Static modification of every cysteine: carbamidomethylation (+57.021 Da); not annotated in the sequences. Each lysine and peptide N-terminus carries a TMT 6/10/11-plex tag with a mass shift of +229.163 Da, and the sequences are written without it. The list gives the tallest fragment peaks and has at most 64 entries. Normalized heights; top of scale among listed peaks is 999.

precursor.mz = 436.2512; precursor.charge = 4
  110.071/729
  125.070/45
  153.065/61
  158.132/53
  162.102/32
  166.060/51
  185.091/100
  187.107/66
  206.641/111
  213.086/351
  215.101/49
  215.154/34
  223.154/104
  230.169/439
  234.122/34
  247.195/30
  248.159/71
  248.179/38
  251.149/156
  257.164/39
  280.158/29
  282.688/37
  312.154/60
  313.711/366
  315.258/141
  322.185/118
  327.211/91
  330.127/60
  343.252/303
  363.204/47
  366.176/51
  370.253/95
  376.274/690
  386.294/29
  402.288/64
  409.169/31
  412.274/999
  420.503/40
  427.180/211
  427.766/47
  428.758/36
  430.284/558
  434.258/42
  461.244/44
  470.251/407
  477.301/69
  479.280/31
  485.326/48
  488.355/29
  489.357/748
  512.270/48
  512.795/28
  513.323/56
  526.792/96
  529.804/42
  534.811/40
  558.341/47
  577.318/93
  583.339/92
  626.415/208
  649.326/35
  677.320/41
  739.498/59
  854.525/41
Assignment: ISM[+15.9949]PDVDLHIK
Match confidence: tentative, 50%
Next best: ISM[+15.9949]PDVDLHLK, tentative, 50%
Peak identities under the best match: 110.07 imm(H), 185.09 PD-CO internal, 187.11 DV-CO internal, 213.09 PD internal, 215.10 DV internal, 223.15 LH-CO internal, 230.17 whole tag, 251.15 LH internal, 312.15 PDV internal, 313.71 y3²⁺, 315.26 a1, 330.13 DVD internal, 343.25 b1, 366.18 DLH internal, 370.25 y4²⁺, 376.27 y1, 402.29 a2, 412.27 b2-H2O, 427.18 PDVD internal, 427.77 y5²⁺, 430.28 b2, 477.30 y6²⁺, 489.36 y2, 513.32 b3-CH4SO, 534.81 y7²⁺, 577.32 b3, 583.34 y8²⁺, 626.42 y3, 677.32 PDVDLH internal, 739.50 y4, 854.53 y5

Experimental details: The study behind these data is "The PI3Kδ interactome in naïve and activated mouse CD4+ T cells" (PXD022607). Taxonomy: Mus musculus. Sample details: material: CD4+ T cell blasts; extract: streptavidin affinity purification; mixed: p110δ-AviTag vs control pull-down, unstimulated vs TCR-stimulated. Proteins were digested with trypsin. Instrument: Q Exactive Plus (fragmentation by HCD).